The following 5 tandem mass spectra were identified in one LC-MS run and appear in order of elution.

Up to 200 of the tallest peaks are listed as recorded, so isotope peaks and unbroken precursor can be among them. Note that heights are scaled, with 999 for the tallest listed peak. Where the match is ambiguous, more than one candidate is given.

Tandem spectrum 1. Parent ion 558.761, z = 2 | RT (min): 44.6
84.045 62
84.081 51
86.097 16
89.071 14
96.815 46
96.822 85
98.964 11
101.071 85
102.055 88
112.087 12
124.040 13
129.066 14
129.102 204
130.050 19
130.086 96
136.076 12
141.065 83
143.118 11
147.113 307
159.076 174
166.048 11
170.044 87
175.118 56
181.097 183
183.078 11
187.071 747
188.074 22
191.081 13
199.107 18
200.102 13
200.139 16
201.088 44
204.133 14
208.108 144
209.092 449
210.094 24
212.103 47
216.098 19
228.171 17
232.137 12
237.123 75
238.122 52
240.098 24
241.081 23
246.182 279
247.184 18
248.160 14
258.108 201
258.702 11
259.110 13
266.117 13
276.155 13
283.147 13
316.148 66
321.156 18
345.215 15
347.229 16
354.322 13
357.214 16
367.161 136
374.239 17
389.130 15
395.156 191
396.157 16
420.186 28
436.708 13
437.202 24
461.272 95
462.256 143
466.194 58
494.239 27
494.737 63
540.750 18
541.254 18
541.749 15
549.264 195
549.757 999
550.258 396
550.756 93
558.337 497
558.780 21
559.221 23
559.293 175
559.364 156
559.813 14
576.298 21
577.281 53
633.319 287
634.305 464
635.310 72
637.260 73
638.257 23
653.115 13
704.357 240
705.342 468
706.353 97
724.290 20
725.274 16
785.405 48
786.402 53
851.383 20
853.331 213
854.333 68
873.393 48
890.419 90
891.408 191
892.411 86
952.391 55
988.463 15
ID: QPGEAGDSQ[Deamidated]VK, very likely, 95%
Fragment assignments:
  84.05 immonium E-H2O
  84.08 immonium K-NH3
  101.07 a1
  102.06 immonium E
  129.07 int. AG
  129.10 y1-H2O
  130.09 y1-NH3
  147.11 y1
  159.08 int. GE-CO
  183.08 int. EA-H2O
  187.07 int. GE
  188.07 int. GE iso1
  201.09 int. EA
  208.11 b2-H2O
  209.09 b2-NH3
  210.09 b2-NH3 iso1
  228.17 y2-H2O
  240.10 int. GEA-H2O
  246.18 y2
  247.18 y2 iso1
  258.11 int. GEA
  259.11 int. GEA iso1
  266.12 b3-NH3
  316.15 int. SQ[Deamidated]V
  357.21 y3-H2O
  389.13 int. GDSQ[Deamidated]
  395.16 b4-NH3
  396.16 b4-NH3 iso1
  437.20 y9-H2O++
  462.26 y4
  466.19 b5-NH3
  494.74 y10++
  549.76 precursor-H2O++
  550.26 precursor-H2O++ iso1
  550.76 precursor-H2O++ iso2
  577.28 y5
  634.31 y6
  635.31 y6 iso1
  637.26 b7-H2O
  705.34 y7
  724.29 b8-H2O
  725.27 b8-NH3
  853.33 b9-H2O
  854.33 b9-H2O iso1
  873.39 y9-H2O
  891.41 y9
  892.41 y9 iso1
  988.46 y10

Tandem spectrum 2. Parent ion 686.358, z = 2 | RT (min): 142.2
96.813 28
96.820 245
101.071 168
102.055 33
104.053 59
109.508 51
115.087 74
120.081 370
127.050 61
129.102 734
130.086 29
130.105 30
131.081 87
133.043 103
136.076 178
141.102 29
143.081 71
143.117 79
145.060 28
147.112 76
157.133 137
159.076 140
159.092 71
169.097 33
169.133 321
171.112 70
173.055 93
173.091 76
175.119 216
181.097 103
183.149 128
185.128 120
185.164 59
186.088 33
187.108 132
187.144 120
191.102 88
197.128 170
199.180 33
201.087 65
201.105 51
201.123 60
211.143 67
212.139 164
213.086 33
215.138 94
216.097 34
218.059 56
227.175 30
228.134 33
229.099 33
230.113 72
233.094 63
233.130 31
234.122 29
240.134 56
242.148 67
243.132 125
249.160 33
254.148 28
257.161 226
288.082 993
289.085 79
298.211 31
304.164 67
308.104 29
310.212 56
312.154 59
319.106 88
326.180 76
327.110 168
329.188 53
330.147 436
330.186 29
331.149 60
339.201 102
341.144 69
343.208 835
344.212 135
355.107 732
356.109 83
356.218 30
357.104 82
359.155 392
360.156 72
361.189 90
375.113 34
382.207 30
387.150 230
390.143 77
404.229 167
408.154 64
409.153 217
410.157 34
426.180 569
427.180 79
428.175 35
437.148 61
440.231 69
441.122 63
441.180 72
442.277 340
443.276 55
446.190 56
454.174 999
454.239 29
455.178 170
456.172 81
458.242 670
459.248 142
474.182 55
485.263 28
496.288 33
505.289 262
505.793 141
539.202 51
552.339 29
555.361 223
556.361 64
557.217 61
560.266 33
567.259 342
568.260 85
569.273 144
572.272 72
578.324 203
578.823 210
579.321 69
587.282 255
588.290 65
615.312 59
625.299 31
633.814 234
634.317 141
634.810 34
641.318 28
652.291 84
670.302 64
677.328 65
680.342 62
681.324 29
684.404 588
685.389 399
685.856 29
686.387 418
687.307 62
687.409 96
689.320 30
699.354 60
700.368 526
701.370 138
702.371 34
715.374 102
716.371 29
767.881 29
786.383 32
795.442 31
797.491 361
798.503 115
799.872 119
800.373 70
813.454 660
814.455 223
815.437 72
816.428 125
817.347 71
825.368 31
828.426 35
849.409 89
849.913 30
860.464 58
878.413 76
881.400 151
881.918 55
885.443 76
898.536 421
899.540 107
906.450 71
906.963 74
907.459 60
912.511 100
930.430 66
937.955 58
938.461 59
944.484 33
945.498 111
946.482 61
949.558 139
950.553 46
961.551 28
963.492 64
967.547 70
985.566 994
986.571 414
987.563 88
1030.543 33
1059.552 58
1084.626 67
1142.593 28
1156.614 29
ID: N[Deamidated]GDVSTLELVPAR, near certain, 98%
Fragment assignments:
  102.06 immonium E
  145.06 a2
  173.06 b2
  175.12 y1
  288.08 b3
  289.09 b3 iso1
  310.21 int. LVP
  326.18 y3-NH3
  343.21 y3
  344.21 y3 iso1
  356.22 int. LEL
  359.16 a4
  360.16 a4 iso1
  387.15 b4
  442.28 y4
  443.28 y4 iso1
  446.19 a5
  456.17 b5-H2O
  474.18 b5
  555.36 y5
  556.36 y5 iso1
  557.22 b6-H2O
  670.30 b7-H2O
  684.40 y6
  797.49 y7
  817.35 b8
  898.54 y8
  899.54 y8 iso1
  930.43 b9
  967.55 y9-H2O
  985.57 y9
  986.57 y9 iso1
  1084.63 y10

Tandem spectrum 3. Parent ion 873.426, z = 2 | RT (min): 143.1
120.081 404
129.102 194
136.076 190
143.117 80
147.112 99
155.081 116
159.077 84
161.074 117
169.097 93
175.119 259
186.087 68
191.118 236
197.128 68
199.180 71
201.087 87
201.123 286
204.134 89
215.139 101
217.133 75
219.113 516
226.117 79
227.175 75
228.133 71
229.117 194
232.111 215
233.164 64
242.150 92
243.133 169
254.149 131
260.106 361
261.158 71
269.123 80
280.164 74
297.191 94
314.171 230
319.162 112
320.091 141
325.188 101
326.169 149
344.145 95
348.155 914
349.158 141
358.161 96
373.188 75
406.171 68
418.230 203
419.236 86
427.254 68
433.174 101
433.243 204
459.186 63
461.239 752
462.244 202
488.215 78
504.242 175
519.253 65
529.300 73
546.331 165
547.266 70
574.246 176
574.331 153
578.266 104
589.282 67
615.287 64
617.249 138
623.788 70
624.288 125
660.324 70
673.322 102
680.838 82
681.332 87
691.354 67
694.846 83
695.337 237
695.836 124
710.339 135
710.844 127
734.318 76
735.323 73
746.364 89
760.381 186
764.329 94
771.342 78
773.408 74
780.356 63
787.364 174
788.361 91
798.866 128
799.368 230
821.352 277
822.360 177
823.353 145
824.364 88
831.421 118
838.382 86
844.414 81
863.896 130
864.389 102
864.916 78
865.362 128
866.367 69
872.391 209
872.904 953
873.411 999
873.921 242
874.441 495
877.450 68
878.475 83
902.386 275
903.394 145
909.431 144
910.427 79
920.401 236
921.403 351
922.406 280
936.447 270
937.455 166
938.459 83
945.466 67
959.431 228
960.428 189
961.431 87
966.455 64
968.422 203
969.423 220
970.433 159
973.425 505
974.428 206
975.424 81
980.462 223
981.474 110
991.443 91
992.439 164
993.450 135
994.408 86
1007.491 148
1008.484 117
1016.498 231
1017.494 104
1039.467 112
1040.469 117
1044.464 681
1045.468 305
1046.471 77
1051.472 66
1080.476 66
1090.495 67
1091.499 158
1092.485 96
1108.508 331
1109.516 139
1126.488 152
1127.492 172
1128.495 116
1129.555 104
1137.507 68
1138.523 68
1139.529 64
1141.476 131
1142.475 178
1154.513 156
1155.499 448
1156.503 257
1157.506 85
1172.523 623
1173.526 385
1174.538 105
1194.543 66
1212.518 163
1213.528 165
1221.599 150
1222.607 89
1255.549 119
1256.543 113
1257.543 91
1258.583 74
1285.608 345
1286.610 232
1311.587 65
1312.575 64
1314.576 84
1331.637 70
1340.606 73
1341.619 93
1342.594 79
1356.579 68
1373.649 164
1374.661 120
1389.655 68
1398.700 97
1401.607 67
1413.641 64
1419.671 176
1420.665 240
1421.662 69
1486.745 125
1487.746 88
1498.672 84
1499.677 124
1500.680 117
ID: FAELIQAADNVM[Dioxidation]TYK, very likely, 90%
Fragment assignments:
  120.08 immonium F
  129.10 y1-H2O
  136.08 immonium Y
  147.11 y1
  191.12 a2
  219.11 b2
  314.17 int. AEL
  348.16 b3
  349.16 b3 iso1
  427.25 int. AELI
  433.24 a4
  461.24 b4
  462.24 b4 iso1
  673.32 y5
  787.36 y6
  788.36 y6 iso1
  864.92 precursor-NH3++
  902.39 y7
  903.39 y7 iso1
  973.43 y8
  974.43 y8 iso1
  975.42 y8 iso2
  1044.46 y9
  1045.47 y9 iso1
  1046.47 y9 iso2
  1154.51 y10-H2O
  1155.50 y10-NH3
  1156.50 y10-NH3 iso1
  1157.51 y10-NH3 iso2
  1172.52 y10
  1173.53 y10 iso1
  1174.54 y10 iso2
  1285.61 y11
  1286.61 y11 iso1
  1398.70 y12

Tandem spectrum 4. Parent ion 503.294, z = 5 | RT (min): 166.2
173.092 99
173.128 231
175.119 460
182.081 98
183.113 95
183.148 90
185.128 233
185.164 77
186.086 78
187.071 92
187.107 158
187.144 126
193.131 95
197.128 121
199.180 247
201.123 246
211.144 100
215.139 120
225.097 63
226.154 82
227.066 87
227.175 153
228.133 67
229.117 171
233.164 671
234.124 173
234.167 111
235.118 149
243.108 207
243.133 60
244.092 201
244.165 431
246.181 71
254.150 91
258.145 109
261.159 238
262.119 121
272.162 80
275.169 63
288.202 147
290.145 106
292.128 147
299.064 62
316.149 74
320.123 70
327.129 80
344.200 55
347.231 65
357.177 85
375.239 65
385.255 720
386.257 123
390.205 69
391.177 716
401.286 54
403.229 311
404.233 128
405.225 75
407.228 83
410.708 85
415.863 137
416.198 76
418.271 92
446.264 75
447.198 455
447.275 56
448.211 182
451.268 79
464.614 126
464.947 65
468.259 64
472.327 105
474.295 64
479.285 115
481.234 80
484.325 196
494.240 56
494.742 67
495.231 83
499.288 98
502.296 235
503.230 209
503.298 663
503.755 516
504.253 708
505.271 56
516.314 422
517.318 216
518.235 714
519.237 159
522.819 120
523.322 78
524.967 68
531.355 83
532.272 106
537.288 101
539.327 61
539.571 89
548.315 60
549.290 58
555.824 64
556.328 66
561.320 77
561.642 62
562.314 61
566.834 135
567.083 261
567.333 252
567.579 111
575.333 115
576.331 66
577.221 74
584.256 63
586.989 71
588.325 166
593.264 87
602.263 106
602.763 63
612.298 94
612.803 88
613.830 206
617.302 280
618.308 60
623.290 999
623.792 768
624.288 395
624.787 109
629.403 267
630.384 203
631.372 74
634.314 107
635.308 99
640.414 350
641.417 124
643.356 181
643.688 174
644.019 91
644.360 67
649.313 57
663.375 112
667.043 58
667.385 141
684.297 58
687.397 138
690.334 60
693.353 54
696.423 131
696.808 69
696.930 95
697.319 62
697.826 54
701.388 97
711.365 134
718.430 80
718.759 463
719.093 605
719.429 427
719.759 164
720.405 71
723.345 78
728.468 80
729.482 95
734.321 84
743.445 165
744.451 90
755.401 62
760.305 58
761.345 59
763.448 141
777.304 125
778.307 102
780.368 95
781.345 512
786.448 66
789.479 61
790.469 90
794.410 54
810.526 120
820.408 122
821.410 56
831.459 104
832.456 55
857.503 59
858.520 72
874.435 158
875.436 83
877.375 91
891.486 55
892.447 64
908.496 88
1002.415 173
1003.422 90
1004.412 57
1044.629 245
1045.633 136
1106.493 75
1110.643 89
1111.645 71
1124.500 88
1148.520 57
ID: IDQPDRPLLAPHLPHGLGVVPLR as its M+2 isotope, near certain, 99%
Fragment assignments:
  175.12 y1
  193.13 y3++
  201.12 a2
  228.13 int. GLG
  229.12 b2
  288.20 y2
  357.18 b3
  385.26 y3
  386.26 y3 iso1
  405.23 int. LPHG
  464.61 y13+++
  464.95 y13+++ iso1
  474.30 y9++
  484.33 y4
  499.29 precursor-H2O^5
  522.82 y10++
  523.32 y10++ iso1
  640.41 y6
  641.42 y6 iso1
  643.36 b18+++
  643.69 b18+++ iso1
  644.02 b18+++ iso2
  696.42 y13++
  696.93 y13++ iso1
  718.76 y20+++
  719.09 y20+++ iso1
  719.43 y20+++ iso2
  719.76 y20+++ iso3
  810.53 y8
  1044.63 y10
  1045.63 y10 iso1

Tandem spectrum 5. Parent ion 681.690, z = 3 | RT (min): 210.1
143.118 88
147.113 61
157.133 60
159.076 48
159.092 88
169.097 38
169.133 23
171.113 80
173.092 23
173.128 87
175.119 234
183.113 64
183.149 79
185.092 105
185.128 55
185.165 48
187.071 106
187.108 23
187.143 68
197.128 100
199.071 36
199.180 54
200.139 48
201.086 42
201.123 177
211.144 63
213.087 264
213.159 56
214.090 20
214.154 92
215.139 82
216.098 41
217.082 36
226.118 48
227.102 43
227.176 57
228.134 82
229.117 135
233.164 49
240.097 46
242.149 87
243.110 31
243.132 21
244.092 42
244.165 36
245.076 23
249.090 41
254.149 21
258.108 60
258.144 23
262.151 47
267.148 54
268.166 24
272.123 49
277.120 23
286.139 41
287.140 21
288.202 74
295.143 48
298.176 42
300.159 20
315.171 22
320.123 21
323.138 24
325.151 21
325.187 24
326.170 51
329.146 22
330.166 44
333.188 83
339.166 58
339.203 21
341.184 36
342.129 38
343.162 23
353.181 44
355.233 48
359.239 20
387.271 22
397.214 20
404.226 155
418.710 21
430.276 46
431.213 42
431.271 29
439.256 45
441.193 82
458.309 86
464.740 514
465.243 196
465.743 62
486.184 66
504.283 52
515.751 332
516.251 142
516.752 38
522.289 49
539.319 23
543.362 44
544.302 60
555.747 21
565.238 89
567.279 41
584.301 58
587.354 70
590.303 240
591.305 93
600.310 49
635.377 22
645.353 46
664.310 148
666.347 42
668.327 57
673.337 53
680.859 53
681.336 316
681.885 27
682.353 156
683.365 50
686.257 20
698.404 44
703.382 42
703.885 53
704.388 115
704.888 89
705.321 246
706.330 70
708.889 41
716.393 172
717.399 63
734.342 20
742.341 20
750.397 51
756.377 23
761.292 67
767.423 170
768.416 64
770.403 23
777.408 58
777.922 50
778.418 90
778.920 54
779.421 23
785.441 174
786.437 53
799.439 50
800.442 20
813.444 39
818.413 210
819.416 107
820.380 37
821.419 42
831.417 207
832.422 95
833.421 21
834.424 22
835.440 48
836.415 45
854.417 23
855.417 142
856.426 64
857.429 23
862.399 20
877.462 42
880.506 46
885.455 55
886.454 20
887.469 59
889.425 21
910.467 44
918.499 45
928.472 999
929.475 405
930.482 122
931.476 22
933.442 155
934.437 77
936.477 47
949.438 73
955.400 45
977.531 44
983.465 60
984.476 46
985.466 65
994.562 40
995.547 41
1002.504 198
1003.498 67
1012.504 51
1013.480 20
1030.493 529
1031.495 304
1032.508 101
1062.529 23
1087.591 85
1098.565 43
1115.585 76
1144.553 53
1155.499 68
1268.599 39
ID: QLLTTLDLNPDLDWAASR as its M+1 isotope, near certain, 98%
Fragment assignments:
  159.09 immonium W
  175.12 y1
  214.15 a2
  242.15 b2
  262.15 y2
  325.19 int. LNP
  326.17 int. PDL
  330.17 int. TLD
  333.19 y3
  343.16 int. DLN
  355.23 b3
  404.23 y4
  431.21 int. TTLD
  439.26 b4-NH3
  515.75 y9++
  516.25 y9++ iso1
  516.75 y9++ iso2
  539.32 b5-H2O
  590.30 y5
  591.31 y5 iso1
  767.42 b7-H2O
  768.42 b7-NH3
  785.44 b7
  818.41 y7
  819.42 y7 iso1
  880.51 b8-H2O
  933.44 y8
  994.56 b9-H2O
  995.55 b9-NH3
  1030.49 y9
  1031.50 y9 iso1

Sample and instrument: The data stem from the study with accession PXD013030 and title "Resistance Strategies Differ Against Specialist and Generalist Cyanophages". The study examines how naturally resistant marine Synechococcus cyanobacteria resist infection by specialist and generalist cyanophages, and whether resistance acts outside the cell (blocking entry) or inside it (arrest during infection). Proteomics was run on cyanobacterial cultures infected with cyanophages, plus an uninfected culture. Proteins extracted in 2% SDC with sonication, reduced, alkylated and digested twice with trypsin, desalted on C18 tips; label-free reverse-phase nanoLC (180 min gradient) on a Q Exactive Plus, positive mode, top-10 HCD. The sample: organism: Synechococcus; treatment: cyanophage infection. The proteins were cleaved with trypsin. Ion dissociation was performed by HCD.